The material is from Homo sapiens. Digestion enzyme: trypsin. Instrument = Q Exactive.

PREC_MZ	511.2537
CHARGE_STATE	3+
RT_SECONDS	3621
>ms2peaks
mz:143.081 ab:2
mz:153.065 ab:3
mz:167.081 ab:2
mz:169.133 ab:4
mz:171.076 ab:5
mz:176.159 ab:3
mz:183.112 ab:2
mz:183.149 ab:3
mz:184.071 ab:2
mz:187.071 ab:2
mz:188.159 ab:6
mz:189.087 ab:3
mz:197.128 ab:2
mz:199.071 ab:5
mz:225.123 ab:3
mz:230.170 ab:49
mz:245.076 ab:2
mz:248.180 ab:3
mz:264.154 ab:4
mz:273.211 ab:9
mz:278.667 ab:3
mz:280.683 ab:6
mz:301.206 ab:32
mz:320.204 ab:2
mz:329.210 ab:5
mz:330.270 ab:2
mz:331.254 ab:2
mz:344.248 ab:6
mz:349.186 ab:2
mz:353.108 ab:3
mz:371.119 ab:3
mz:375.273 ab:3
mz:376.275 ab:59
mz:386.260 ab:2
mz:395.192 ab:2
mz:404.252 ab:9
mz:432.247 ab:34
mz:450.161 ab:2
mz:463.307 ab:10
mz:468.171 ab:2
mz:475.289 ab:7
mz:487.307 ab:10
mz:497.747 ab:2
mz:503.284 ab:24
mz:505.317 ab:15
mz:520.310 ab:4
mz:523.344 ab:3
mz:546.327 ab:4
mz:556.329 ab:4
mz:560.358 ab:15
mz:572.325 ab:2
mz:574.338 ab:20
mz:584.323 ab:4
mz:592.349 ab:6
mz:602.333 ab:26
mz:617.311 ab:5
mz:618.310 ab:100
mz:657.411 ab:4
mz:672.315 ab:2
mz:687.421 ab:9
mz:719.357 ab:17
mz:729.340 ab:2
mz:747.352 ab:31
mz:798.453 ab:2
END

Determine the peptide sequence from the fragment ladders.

Precursor at m/z 511.2537 and 3+, hence neutral mass 1530.739 Da.

y series (read from the C-terminus; start 19.018, water plus a proton):
y1 376.275: +357.257 = K(+229.16)
y2 505.317: +129.042 = E
y3 672.315: +166.998 = S(+79.97)
What is left from the last y ion to MH+: 859.43 = an unassigned stretch

The b series goes from the N-terminus, and its starting value is a proton (1.007):
b1 301.206: +300.199 = A with the terminal +229.16
b2 432.247: +131.041 = M
b3 503.284: +71.037 = A
b4 618.310: +115.026 = D
b5 747.352: +129.042 = E

The complement of y 672.315 lies 113.09 from b 747.352: L/I

Result: (+229.16)-AMADELS(+79.97)EK(+229.16), 1530.741 Da (calculated). The steps do not tell L from I, so the letters chosen there are not shown by the ladders.

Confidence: almost certain
Fragment ions: 376.275 is y1 | 505.317 is y2 | 672.315 is y3 | 301.206 is b1 | 432.247 is b2 | 503.284 is b3 | 618.310 is b4 | 747.352 is b5 | 487.307 is y2-H2O | 574.338 is y3-H3PO4 | 687.421 is y4-H3PO4 | 729.340 is b5-H2O | 273.211 is a1 | 404.252 is a2 | 475.289 is a3 | 719.357 is a5 | 187.071 is internal AD | 245.076 is internal DE | 230.170 is cleaved tag